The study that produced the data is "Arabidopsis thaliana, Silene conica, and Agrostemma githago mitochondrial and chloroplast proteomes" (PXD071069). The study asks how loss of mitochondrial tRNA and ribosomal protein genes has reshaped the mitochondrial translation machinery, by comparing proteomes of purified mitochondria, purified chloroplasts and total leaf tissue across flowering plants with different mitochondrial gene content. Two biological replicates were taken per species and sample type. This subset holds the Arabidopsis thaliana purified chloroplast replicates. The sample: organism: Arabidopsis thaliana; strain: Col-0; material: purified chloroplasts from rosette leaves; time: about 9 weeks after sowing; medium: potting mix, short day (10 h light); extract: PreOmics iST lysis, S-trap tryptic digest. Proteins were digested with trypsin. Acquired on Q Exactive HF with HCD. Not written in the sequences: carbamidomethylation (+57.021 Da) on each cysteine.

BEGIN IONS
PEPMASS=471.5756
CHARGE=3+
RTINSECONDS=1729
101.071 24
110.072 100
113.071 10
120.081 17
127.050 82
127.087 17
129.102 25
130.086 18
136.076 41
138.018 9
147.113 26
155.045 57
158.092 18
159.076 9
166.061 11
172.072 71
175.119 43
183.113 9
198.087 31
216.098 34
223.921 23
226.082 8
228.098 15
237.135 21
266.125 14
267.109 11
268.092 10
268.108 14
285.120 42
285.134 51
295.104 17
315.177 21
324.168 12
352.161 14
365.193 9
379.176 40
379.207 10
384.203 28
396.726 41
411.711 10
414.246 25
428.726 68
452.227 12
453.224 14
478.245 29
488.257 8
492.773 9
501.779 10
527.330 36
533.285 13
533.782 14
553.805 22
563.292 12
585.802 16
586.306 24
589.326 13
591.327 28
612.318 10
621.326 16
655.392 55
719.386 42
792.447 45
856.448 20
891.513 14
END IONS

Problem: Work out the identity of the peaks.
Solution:
| m/z | ion |
|---|---|
| 175.119 | y_1 +R |
| 379.176 | y_3 +GM[Oxidation] |
| 478.245 | y_4 +V |
| 591.327 | y_5 +L |
| 719.386 | y_6 +Q |
| 856.448 | y_7 +H |
| 428.726 | y_7^2 |
| 585.802 | y_10^2 +SQV |
| 621.326 | y_11^2 +A |
| 172.072 | b_2 +GN |
| 158.092 | y_1-NH3 |
| 315.177 | y_3-CH4SO |
| 414.246 | y_4-CH4SO |
| 527.330 | y_5-CH4SO |
| 655.392 | y_6-CH4SO |
| 792.447 | y_7-CH4SO |
| 396.726 | y_7-CH4SO^2 |
| 891.513 | y_8-CH4SO |
| 533.782 | y_9-NH3^2 |
| 553.805 | y_10-CH4SO^2 |
| 589.326 | y_11-CH4SO^2 |
| 612.318 | y_11-H2O^2 |
| 155.045 | b_2-NH3 |
| 226.082 | b_3-NH3 |
| 365.193 | internal-QVH |
| 379.207 | internal-HQL |
| 452.227 | internal-SQVH |
| 101.071 | imm Q |
| 110.072 | imm H |

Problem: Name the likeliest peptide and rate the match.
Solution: GNASQVHQLVGM[Oxidation]R
Estimated confidence: confident

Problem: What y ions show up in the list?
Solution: y1, y3, y4, y5, y6, y7, y10 and y11.

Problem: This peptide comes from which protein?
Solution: DNA-directed RNA polymerase subunit beta'' (rpoC2, P56764, Arabidopsis thaliana), residues 138 to 150.